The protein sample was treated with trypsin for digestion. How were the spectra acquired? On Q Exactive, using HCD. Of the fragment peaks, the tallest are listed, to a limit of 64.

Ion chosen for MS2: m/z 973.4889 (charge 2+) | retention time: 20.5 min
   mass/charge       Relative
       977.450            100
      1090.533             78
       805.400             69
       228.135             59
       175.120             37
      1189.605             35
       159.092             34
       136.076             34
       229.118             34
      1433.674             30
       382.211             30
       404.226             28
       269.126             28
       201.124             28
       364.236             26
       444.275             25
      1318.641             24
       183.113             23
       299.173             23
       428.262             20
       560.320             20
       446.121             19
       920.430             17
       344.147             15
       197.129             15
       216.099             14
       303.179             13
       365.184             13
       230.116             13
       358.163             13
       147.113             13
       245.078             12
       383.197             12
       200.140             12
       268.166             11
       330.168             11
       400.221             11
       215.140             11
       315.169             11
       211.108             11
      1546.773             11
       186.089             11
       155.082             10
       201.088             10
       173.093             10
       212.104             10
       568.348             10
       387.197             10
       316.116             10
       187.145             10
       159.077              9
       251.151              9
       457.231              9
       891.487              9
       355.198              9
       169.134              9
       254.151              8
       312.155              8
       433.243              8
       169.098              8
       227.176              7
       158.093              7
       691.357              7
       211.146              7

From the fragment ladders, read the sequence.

The uncharged mass of the precursor at m/z 973.4889 (2+) is 1944.963 Da.

The y-ion series, read from the C-terminus, with a start of 19.018 (water plus a proton):
y1 175.120: +156.102 = R
y 303.179: +128.059 = a gap (could be Q, or A + G, in either order)
y 404.226: +101.047 = T
y 560.320: +156.094 = a gap (could be R, or G + V, in either order)
y 691.357: +131.037 = M
y 805.400: +114.043 = N
y 920.430: +115.030 = D
y 977.450: +57.020 = G
y 1090.533: +113.083 = L/I
y 1189.605: +99.072 = V
y 1318.641: +129.036 = E
y 1433.674: +115.033 = D
What remains between the final y ion and the whole peptide (MH+)? 512.30 = a stretch of undetermined residues

Take a proton (1.007) as the start and read the b series from the N-terminus:
b2 228.135: +227.128 = a gap (could be A + R, or L/I + N, or Q + V, in either order)
b3 299.173: +71.038 = A
b4 400.221: +101.048 = T

b 400.221 plus y 1433.674 differs from the neutral mass plus two protons by 113.08 = L/I

What the steps support is [gap 227.128]ATLDEVLGDNM[gap 156.094]T[gap 128.059]R; they leave the rest open. Any L could be I.

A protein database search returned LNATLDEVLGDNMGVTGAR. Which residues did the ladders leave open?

Gap 227.128 -> LN (227.127)
Gap 156.094 -> GV (156.090)
Gap 128.059 -> GA (128.059)
Its calculated mass is 1944.957 Da, and the precursor gives 1944.963.

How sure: 99%
Peak labels: y10 = 977.450 | y11 = 1090.533 | y8 = 805.400 | b2 = 228.135 | y1 = 175.120 | y12 = 1189.605 | int LD = 229.118 | y14 = 1433.674 | b4-18 = 382.211 | y4 = 404.226 | int VT = 201.124 | y13 = 1318.641 | int VT-18 = 183.113 | b3 = 299.173 | y6 = 560.320 | y9 = 920.430 | int DEV = 344.147 | int TL-18 = 197.129 | y3 = 303.179 | int TGA = 230.116 | int LDE = 358.163 | int DE = 245.078 | b4-17 = 383.197 | a2 = 200.140 | int TLD = 330.168 | b4 = 400.221 | int TL = 215.140 | int GVTG = 315.169 | b2-17 = 211.108 | int NA = 186.089 | int AT-18 = 155.082 | int AT = 173.093 | int TGA-18 = 212.104 | y4-17 = 387.197 | int TL-28 = 187.145 | int TG = 159.077 | int LDEV = 457.231 | int TLD-18 = 312.155 | y1-17 = 158.093 | y7 = 691.357